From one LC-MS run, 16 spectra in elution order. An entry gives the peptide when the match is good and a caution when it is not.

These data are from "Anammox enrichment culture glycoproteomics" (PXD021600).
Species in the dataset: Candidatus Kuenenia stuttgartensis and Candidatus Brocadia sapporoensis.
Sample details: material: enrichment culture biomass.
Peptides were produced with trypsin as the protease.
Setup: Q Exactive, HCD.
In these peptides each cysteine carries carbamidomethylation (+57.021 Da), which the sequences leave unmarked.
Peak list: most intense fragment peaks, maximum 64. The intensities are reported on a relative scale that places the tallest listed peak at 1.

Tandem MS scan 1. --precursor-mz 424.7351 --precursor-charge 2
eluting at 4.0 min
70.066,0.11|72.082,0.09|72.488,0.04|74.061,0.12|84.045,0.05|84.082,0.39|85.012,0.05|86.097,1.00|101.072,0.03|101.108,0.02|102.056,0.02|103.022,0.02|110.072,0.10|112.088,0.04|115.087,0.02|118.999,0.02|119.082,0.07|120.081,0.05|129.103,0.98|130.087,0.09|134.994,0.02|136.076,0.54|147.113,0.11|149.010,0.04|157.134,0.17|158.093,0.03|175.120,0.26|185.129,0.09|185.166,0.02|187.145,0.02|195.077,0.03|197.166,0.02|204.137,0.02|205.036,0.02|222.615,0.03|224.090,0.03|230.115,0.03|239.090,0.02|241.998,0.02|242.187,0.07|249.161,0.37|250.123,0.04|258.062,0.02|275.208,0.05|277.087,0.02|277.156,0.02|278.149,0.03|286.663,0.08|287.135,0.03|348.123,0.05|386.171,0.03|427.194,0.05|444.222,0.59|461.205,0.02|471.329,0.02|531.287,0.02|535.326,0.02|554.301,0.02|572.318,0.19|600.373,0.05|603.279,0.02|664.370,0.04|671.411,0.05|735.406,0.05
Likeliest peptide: no confident match

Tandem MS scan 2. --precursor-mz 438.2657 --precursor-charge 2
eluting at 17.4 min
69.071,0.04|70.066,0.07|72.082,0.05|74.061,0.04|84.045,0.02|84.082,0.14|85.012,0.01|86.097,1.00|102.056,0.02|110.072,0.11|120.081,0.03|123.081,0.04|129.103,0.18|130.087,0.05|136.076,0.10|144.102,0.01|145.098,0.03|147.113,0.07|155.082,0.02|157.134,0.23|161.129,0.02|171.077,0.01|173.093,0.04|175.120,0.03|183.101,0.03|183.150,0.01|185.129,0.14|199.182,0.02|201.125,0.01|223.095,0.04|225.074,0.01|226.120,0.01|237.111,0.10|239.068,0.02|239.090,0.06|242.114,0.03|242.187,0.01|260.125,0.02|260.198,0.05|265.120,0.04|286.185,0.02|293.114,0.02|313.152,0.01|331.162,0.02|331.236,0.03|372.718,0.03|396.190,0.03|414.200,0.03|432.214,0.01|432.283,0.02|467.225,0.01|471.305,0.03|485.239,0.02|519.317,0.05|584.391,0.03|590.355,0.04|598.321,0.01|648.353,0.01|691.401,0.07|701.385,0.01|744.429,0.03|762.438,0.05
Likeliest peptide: IATASTALK
Confidence: 99%
Other contenders: none in contention
Elemental formula: C38H70N10O13; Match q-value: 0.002
Assignments:
mz,ion
74.061,imm(T)
84.082,imm(K-NH3)
86.097,imm(L/I)
129.103,y1-H2O
130.087,y1-NH3
145.098,internal AT-CO
147.113,y1
155.082,internal AT-H2O
157.134,a2
173.093,internal AT
185.129,b2
242.114,internal TAS-H2O
242.187,y2-H2O
260.125,internal TAS
260.198,y2
331.162,internal ATAS
331.236,y3
372.718,y8-H2O^2+
432.283,y4
519.317,y5
590.355,y6
598.321,b7-H2O
691.401,y7
744.429,y8-H2O
762.438,y8

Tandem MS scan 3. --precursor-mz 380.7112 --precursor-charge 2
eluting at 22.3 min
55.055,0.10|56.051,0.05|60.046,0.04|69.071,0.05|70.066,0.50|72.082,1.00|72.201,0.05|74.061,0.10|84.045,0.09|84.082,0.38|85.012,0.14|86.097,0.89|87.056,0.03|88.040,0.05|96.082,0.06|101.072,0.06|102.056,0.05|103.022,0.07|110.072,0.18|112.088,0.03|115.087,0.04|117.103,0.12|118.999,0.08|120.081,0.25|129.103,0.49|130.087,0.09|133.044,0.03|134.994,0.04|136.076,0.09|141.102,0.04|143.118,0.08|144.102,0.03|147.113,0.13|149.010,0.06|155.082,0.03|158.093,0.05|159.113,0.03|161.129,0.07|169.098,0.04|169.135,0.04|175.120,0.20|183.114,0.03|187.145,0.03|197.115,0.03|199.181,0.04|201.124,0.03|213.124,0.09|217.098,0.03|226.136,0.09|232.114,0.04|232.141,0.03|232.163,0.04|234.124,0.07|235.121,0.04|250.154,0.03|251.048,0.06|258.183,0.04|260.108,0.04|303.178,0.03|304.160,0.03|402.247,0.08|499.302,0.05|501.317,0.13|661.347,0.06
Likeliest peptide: not identified

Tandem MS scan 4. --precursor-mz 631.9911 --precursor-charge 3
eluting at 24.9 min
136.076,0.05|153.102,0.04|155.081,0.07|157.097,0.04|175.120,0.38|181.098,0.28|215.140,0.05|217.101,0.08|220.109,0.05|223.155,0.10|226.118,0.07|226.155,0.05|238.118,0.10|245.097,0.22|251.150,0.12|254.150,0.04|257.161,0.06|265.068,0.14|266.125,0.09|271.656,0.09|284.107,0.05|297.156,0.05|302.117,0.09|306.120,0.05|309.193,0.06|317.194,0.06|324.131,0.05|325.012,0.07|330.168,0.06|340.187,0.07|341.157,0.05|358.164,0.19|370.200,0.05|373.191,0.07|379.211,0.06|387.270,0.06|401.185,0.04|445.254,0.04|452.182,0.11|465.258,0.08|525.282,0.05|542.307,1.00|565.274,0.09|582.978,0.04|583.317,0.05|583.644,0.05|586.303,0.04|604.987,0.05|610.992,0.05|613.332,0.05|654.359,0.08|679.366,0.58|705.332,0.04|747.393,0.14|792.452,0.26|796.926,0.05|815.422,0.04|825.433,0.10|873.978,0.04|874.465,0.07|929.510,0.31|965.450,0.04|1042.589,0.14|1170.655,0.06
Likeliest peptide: M(ox)PGVGEHQIHIHPQAAR
Confidence: 98%
Other contenders: none in contention
Elemental formula: C81H128N28O23S; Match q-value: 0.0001
Assignments:
mz,ion
155.081,internal PG
157.097,internal GV
175.120,y1
181.098,b2-CH4SO
217.101,a2
223.155,internal IH-CO
226.118,internal PQ
238.118,b3-CH4SO
245.097,b2
251.150,internal IH
254.150,internal PGV
266.125,internal HQ
271.656,y5^2+
284.107,b3-H2O
297.156,internal PQA
302.117,b3
306.120,internal GEH-H2O
317.194,y3
324.131,internal GEH
340.187,y6^2+
373.191,a4
379.211,internal HQI
401.185,b4
445.254,y4
465.258,y8^2+
525.282,y5-NH3
542.307,y5
582.978,y16^3+
583.317,y16^3+ isotope
654.359,y11^2+
679.366,y6
747.393,y13^2+
792.452,y7
796.926,y14^2+
825.433,y15^2+
929.510,y8
965.450,b9
1042.589,y9
1170.655,y10

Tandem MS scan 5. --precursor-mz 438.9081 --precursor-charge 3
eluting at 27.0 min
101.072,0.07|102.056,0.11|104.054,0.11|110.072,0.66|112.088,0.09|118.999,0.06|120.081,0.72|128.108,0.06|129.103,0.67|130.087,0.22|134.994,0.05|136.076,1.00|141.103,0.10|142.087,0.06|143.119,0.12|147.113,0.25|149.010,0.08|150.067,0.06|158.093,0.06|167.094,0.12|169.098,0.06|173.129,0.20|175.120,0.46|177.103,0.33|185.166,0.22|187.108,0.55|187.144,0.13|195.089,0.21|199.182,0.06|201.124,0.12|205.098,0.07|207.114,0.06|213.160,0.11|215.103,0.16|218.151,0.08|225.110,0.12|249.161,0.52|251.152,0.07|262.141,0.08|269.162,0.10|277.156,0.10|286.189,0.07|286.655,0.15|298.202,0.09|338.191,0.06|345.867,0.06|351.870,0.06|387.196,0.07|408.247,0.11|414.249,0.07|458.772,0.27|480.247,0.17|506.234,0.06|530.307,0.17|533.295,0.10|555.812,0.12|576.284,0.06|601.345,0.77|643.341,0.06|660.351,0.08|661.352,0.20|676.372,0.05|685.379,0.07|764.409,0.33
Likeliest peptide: GFGHTIGNSLRR
Confidence: 70%
Other contenders: none in contention
Assignments:
mz,ion
110.072,imm(H)
112.088,imm(R-NH3)
120.081,imm(F)
158.093,y1-NH3
175.120,y1
177.103,a2
205.098,b2
351.870,y9^3+
408.247,y7^2+
458.772,y8^2+
555.812,y10^2+
685.379,y6-NH3

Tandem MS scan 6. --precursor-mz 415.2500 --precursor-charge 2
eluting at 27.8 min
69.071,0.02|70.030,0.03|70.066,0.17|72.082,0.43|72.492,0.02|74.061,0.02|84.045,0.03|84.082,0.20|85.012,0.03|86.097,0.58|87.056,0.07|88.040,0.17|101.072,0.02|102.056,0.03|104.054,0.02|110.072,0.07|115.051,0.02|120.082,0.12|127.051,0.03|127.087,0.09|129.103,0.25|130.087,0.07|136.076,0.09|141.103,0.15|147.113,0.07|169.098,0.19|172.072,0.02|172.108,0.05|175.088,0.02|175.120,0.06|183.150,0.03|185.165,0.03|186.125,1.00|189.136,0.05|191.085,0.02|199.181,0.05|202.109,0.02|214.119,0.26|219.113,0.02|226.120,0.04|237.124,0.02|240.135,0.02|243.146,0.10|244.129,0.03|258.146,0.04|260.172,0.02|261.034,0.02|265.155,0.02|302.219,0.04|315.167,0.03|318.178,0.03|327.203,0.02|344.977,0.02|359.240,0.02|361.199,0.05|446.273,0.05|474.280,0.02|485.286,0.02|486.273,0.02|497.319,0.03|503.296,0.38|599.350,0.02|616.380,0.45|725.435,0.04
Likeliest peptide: AAAIGLWK
Confidence: 40%
Other contenders: none in contention
Assignments:
mz,ion
84.082,imm(K-NH3)
86.097,imm(L/I)
129.103,y1-H2O
130.087,y1-NH3
147.113,y1
186.125,a3
214.119,b3
327.203,b4
446.273,y3
485.286,y4-H2O
486.273,y4-NH3
503.296,y4
599.350,y5-NH3
616.380,y5

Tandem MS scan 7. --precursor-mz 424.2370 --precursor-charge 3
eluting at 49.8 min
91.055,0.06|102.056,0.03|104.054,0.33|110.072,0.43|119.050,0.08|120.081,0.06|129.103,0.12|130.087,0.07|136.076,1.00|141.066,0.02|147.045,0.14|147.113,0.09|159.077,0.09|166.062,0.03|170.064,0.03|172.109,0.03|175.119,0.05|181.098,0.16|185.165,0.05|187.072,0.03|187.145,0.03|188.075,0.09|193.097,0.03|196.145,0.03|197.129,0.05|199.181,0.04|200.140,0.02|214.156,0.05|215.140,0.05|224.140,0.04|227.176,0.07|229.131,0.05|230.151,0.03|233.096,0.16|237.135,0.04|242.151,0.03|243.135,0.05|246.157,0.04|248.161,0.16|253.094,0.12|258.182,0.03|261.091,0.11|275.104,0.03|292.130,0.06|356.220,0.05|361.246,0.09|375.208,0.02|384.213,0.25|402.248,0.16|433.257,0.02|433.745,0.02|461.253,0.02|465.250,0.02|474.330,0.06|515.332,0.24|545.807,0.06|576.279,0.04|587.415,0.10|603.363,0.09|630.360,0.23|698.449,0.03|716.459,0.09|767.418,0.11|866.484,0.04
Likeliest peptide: unknown

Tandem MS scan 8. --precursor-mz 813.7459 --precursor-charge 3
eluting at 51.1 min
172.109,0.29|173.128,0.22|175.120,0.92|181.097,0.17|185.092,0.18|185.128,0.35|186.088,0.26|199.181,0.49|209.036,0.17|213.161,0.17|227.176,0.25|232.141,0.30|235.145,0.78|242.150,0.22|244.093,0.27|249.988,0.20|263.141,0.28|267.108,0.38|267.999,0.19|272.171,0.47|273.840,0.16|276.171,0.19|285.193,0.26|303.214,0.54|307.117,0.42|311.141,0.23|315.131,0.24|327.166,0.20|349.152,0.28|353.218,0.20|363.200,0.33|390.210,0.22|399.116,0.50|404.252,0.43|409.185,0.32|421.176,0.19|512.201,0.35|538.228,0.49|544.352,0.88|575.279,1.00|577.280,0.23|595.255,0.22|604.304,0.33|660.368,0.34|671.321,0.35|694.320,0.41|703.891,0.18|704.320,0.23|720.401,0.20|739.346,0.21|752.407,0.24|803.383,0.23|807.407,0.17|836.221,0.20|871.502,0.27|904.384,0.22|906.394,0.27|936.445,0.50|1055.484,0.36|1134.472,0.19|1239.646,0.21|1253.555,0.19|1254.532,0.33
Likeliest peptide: AAEHEGVIEPTQELM(ox)KDIEKR
Confidence: 90%
Other contenders: none in contention
Elemental formula: C103H171N29O37S; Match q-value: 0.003
Assignments:
mz,ion
175.120,y1
303.214,y2
327.166,internal PTQ
409.185,b4
538.228,b5
595.255,b6
660.368,y5
694.320,b7
720.401,y12-CH4SO^2+
752.407,y12^2+
807.407,b8
871.502,y7-CH4SO
936.445,b9

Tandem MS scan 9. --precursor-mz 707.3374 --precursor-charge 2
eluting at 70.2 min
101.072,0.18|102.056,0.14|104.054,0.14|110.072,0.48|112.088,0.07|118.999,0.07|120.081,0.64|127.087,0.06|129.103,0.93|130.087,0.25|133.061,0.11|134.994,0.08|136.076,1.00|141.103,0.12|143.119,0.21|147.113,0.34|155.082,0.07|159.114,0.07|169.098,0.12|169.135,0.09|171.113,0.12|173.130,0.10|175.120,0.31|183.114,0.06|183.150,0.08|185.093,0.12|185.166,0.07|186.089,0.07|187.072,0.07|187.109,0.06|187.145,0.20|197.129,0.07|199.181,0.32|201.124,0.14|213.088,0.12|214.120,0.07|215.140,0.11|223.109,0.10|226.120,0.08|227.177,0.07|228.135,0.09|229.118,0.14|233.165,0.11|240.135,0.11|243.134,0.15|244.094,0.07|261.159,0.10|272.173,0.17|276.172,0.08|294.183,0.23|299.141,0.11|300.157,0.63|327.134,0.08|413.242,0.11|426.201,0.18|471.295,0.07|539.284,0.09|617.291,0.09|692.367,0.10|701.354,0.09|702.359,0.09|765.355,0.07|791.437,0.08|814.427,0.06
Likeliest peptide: YSDQEVEQFIR
Confidence: 45%
Other contenders: none in contention
Assignments:
mz,ion
101.072,imm(Q)
102.056,imm(E)
112.088,imm(R-NH3)
120.081,imm(F)
136.076,imm(Y)
175.120,y1
223.109,a2
617.291,y10-NH3^2+
692.367,y5
791.437,y6

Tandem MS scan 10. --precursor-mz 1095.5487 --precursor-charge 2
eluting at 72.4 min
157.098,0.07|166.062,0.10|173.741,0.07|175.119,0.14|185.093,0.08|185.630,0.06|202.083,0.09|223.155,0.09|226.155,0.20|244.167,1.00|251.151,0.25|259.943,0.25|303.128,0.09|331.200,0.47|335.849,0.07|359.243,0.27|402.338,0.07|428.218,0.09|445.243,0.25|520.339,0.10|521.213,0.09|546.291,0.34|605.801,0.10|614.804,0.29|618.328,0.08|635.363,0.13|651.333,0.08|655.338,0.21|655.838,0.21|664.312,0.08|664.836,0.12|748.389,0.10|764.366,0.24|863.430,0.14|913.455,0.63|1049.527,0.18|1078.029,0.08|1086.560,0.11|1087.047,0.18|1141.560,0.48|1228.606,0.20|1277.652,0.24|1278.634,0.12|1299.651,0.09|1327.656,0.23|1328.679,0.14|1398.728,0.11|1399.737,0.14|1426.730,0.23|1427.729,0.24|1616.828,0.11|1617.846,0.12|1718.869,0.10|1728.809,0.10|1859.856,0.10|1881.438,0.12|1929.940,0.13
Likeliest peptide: IHLRDYDIDSVVSMTNSPK
Confidence: 99%
Other contenders: none in contention
Elemental formula: C94H152N26O32S; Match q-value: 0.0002
Assignments:
mz,ion
157.098,internal SP-CO
185.093,internal SP
202.083,internal NS
223.155,a2
226.155,y2-H2O
244.167,y2
251.151,b2
331.200,y3
428.218,y4-NH3
445.243,y4
520.339,b4
546.291,y5
605.801,b10-H2O^2+
614.804,b10^2+
618.328,b5-NH3
635.363,b5
655.338,b11-H2O^2+
655.838,b11-H2O^2+ isotope
748.389,b13-H2O^2+
764.366,y7
863.430,y8
913.455,b7
1049.527,y10
1086.560,precursor-H2O^2+
1087.047,precursor-NH3^2+
1141.560,b9
1228.606,b10
1277.652,y12
1327.656,b11
1426.730,b12
1427.729,b12 isotope
1728.809,b15-NH3
1929.940,b17-NH3

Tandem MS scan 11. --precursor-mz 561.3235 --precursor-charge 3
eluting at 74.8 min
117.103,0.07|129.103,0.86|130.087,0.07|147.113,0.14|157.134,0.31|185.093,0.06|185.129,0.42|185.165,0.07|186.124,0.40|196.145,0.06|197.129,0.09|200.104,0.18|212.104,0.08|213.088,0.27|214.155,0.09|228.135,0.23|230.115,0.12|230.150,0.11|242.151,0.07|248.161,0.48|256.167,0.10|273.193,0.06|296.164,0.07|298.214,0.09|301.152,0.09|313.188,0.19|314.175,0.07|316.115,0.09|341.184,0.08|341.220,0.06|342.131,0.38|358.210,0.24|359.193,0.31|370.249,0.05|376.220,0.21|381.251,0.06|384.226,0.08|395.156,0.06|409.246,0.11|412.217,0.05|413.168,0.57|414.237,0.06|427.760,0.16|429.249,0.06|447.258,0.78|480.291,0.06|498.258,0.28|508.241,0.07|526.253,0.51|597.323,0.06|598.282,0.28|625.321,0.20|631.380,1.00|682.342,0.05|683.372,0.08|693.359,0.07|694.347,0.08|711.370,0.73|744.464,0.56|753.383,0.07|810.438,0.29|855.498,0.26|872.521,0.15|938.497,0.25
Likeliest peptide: GKPDEALVQLALAQTK
Confidence: 99%
Other contenders: none in contention
Elemental formula: C74H128N20O24; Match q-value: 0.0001
Assignments:
mz,ion
129.103,y1-H2O
130.087,y1-NH3
147.113,y1
157.134,internal AL-CO
185.093,internal PD-CO
185.129,internal AL
186.124,b2
200.104,internal AQ
212.104,internal QT-H2O
213.088,internal PD
214.155,internal QL-CO
228.135,internal VQ
230.115,internal QT
230.150,y2-H2O
242.151,internal QL
248.161,y2
256.167,internal ALA
296.164,internal EAL-H2O
298.214,internal LAL
301.152,internal AQT
313.188,internal QLA
314.175,internal EAL
316.115,internal DEA
341.184,internal KPD
341.220,internal LVQ
342.131,internal PDE
358.210,y3-H2O
359.193,y3-NH3
376.220,y3
384.226,internal ALAQ
413.168,internal PDEA
414.237,internal LAQT
427.760,y8-H2O^2+
429.249,y4-H2O
447.258,y4
526.253,internal PDEAL
598.282,b6
625.321,internal PDEALV
631.380,y6
683.372,a7
693.359,b7-H2O
694.347,b7-NH3
711.370,b7
744.464,y7
810.438,b8
855.498,y8-NH3
872.521,y8
938.497,b9

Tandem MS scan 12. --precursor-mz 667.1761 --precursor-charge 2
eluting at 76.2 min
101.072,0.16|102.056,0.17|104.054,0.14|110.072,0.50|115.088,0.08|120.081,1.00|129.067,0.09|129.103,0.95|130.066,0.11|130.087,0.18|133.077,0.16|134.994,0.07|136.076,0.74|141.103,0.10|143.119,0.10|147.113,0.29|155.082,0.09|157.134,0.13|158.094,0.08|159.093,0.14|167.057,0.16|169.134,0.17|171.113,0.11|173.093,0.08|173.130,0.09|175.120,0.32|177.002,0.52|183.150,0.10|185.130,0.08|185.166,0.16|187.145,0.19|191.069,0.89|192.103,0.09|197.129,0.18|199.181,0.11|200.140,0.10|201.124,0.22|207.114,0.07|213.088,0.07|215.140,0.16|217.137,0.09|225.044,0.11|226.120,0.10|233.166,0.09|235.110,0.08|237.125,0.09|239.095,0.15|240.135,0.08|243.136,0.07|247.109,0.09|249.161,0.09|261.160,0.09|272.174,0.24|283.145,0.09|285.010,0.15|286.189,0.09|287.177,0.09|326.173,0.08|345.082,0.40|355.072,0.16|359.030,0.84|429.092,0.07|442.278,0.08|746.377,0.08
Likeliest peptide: no peptide assigned

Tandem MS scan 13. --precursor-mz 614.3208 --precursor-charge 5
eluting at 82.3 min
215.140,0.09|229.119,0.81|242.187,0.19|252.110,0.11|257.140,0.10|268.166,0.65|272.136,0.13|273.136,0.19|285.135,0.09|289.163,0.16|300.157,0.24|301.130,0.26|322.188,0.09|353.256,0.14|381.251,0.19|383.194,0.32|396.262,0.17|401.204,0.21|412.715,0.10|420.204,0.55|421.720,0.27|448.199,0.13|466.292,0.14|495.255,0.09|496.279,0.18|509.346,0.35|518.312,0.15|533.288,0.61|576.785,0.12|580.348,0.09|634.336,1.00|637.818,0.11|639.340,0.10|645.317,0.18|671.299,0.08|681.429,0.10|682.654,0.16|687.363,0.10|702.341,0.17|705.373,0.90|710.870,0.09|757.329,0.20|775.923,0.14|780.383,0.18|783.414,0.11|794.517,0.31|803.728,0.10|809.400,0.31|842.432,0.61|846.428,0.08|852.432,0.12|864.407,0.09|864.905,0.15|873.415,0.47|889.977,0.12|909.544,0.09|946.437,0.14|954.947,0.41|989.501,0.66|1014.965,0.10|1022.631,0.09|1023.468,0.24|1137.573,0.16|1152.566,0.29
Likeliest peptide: DIATIKPVAIHYGEGVNHYFHATLMNR
Confidence: 99%
Other contenders: none in contention
Elemental formula: C139H211N39O38S; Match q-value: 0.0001
Assignments:
mz,ion
215.140,internal TI
229.119,b2
242.187,internal IK
252.110,internal NH
257.140,internal FH-CO
268.166,internal PVA
272.136,y2-NH3
273.136,internal HY-CO
285.135,internal FH
289.163,y2
300.157,b3
301.130,internal HY
322.188,internal AIH
381.251,internal PVAI
383.194,b4-H2O
396.262,internal KPVA
401.204,b4
412.715,y7-H2O^2+
420.204,y3
421.720,y7^2+
448.199,internal HYF
495.255,y8^2+
496.279,b5-H2O
518.312,internal PVAIH
533.288,y4
576.785,y9^2+
580.348,b11^2+
634.336,y5
639.340,b18^3+
645.317,y10^2+
682.654,y17^3+
687.363,y6-H2O
702.341,y11^2+
705.373,y6
780.383,y13^2+
809.400,y21^3+
842.432,y7
864.407,y15-H2O^2+
864.905,y15-NH3^2+
873.415,y15^2+
889.977,b17^2+
909.544,b9
946.437,y16-NH3^2+
954.947,y16^2+
989.501,y8
1014.965,y17-NH3^2+
1022.631,b10
1023.468,y17^2+
1152.566,y9

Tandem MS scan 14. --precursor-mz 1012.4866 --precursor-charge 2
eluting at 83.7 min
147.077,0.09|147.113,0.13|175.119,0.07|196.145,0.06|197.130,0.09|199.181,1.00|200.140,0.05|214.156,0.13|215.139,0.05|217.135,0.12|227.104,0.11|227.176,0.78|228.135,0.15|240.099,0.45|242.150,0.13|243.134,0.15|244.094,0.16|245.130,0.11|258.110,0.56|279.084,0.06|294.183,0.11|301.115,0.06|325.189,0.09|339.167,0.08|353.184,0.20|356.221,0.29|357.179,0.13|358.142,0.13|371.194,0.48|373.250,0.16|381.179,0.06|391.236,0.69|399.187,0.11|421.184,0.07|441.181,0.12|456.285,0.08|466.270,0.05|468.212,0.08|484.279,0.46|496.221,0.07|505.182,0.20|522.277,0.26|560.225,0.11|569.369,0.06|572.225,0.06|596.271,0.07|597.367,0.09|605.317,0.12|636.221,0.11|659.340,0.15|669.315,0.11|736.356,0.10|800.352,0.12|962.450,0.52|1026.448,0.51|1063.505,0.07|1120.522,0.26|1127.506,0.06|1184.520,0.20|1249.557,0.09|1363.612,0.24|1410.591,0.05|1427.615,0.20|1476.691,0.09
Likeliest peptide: IIEQINEGTPEMM(ox)MPFK
Confidence: 95%
Other contenders: none in contention
Elemental formula: C88H142N20O28S3; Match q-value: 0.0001
Assignments:
mz,ion
147.113,y1
199.181,a2
200.140,internal IN-CO
214.156,internal QI-CO
215.139,internal IE-CO
217.135,internal PF-CO
227.104,internal PE
227.176,b2
228.135,internal IN
240.099,internal EQ-H2O
242.150,internal QI
243.134,internal IE
244.094,internal NE
245.130,internal PF
258.110,internal EQ
279.084,internal MM(ox)
294.183,y2
301.115,internal NEG
339.167,internal INE-H2O
353.184,internal IEQ-H2O
356.221,b3
357.179,internal INE
358.142,internal PEM
371.194,internal IEQ
391.236,y3
456.285,a4
466.270,b4-H2O
484.279,b4
505.182,internal PEMM(ox)
522.277,y4
569.369,a5
597.367,b5
605.317,y5-CH4SO
636.221,internal PEMM(ox)M
669.315,y5
736.356,y6-CH4SO
800.352,y6
962.450,y8-CH4SO
1026.448,y8
1063.505,y9-CH4SO
1120.522,y10-CH4SO
1127.506,y9
1184.520,y10
1363.612,y12-CH4SO
1410.591,y12-NH3
1427.615,y12
1476.691,y13-CH4SO

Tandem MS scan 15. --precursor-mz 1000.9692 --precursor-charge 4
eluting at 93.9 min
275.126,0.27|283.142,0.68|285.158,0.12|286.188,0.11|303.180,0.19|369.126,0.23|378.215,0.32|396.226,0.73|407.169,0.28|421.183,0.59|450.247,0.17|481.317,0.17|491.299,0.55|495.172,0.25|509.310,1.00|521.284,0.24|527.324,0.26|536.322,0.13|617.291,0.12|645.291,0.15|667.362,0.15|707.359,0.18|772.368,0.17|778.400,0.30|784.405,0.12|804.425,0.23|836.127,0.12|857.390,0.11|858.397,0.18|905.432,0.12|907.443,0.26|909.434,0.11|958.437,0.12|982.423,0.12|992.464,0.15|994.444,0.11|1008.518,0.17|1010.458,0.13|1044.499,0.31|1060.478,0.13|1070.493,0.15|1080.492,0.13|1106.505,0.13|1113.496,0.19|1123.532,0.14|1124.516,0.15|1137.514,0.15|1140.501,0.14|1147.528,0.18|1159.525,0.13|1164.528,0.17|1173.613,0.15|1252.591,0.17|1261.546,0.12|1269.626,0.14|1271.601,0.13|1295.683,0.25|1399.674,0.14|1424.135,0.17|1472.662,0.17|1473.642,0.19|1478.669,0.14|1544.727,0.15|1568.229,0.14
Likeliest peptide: IDGKLPNMDAVDYTLESHGQTGDVGDLDHEAWAFAGR
Confidence: 90%
Other contenders: none in contention
Elemental formula: C173H258N48O60S; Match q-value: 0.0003
Assignments:
mz,ion
303.180,y3
396.226,b4-H2O
450.247,y4
509.310,b5-H2O
521.284,y5
527.324,b5
707.359,y6
772.368,y14^2+
778.400,y7
858.397,y16^2+
907.443,y8
992.464,y19-H2O^2+
1044.499,y9
1113.496,y21^2+
1159.525,y10
1252.591,b12-NH3
1269.626,b12
1424.135,y26^2+
1473.642,y27^2+

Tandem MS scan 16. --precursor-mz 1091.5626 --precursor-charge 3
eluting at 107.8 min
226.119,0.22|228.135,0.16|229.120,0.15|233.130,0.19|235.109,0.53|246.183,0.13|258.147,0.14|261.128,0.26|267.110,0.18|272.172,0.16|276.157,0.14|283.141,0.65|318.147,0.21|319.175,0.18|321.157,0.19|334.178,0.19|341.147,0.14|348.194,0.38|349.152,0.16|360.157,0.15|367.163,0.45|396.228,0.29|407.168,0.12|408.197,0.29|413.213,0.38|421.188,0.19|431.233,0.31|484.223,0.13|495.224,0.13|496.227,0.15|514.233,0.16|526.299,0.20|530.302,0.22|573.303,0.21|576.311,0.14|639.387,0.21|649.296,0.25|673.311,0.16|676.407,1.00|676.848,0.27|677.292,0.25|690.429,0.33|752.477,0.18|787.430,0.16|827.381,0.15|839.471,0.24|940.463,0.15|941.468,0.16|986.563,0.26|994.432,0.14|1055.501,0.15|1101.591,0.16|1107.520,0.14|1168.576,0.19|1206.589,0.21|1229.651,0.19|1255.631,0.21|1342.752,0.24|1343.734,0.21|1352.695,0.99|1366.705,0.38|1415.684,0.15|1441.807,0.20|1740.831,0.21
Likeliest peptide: no reliable match